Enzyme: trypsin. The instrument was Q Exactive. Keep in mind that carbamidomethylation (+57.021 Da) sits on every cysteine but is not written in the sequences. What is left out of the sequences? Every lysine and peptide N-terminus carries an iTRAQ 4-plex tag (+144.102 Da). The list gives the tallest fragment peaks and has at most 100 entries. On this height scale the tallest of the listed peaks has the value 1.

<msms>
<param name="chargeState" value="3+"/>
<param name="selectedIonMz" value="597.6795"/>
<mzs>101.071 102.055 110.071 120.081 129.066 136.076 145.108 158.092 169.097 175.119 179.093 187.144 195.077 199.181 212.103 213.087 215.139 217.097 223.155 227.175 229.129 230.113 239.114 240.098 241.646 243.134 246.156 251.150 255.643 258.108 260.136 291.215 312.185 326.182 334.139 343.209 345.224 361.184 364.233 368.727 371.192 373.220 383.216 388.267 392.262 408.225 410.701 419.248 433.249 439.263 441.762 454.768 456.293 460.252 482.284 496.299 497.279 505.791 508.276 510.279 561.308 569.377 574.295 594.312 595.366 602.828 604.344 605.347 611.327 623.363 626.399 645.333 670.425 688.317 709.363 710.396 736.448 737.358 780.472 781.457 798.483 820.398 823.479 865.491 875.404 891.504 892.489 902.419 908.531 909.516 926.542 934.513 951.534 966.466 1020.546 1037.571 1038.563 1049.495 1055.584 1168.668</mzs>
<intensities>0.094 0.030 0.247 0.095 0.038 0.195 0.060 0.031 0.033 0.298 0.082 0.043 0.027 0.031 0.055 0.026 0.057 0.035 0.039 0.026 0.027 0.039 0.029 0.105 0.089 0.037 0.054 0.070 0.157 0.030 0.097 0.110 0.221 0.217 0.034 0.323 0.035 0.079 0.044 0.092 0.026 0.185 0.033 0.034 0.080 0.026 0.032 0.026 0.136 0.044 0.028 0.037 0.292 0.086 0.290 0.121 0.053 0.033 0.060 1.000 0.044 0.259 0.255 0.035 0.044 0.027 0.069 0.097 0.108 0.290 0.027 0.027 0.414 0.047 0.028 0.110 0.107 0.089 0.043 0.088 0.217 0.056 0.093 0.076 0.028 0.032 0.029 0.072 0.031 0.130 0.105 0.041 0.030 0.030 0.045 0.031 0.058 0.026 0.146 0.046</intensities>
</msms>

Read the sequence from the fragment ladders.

For precursor m/z 597.6795 and charge 3+: neutral mass 1790.017 Da.

y series from the C-terminal end, starting value H2O + H+ (19.018):
y1 175.119: +156.101 = R
y2 246.156: +71.037 = A
y3 343.209: +97.053 = P
y4 456.293: +113.084 = L/I
y5 569.377: +113.084 = L/I
y6 670.425: +101.048 = T
y7 798.483: +128.058 = Q
y8 926.542: +128.059 = Q
y9 1055.584: +129.042 = E
y10 1168.668: +113.084 = L/I
The gap from the last y ion to the whole peptide (MH+) is 622.36, which corresponds to a gap, left open

b ions, from the N-terminus, starting at a proton (1.007):
b1 260.136: +259.129 = D with the terminal +144.10
b2 373.220: +113.084 = L/I
b3 510.279: +137.059 = H
b4 623.363: +113.084 = L/I
b5 736.448: +113.085 = L/I
b6 865.491: +129.043 = E

This spectrum was matched to DIHILEQQTILPAR, which has a computed mass of 1790.017 Da. Note that the steps do not separate L from I.

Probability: 0.99
Matched peaks: immonium Q at 101.071; immonium E at 102.055; immonium H at 110.071; intact tag at 145.108; y1-NH3 at 158.092; internal PA at 169.097; y1 at 175.119; internal TI-CO at 187.144; internal IL-CO at 199.181; internal QT-H2O at 212.103; internal TI at 215.139; internal IH-CO at 223.155; internal IL at 227.175; y2-NH3 at 229.129; internal QT at 230.113; internal EQ-H2O at 240.098; internal LE at 243.134; y2 at 246.156; internal IH at 251.150; b3(2+) at 255.643; internal EQ at 258.108; b1 at 260.136; b4(2+) at 312.185; y3-NH3 at 326.182; y3 at 343.209; a2 at 345.224; internal IHI at 364.233; b5(2+) at 368.727; internal LEQ at 371.192; b2 at 373.220; b6(2+) at 433.249; y4-NH3 at 439.263; y8-H2O(2+) at 454.768; y4 at 456.293; a3 at 482.284; b7(2+) at 497.279; b3 at 510.279; b8(2+) at 561.308; y5 at 569.377; a4 at 595.366; b9-H2O(2+) at 602.828; b4-H2O at 605.347; b4 at 623.363; y6 at 670.425; b5 at 736.448; y7-H2O at 780.472; y7-NH3 at 781.457; y7 at 798.483; b6 at 865.491; y8-H2O at 908.531; y8-NH3 at 909.516; y8 at 926.542; y9-H2O at 1037.571; y9-NH3 at 1038.563; y9 at 1055.584; y10 at 1168.668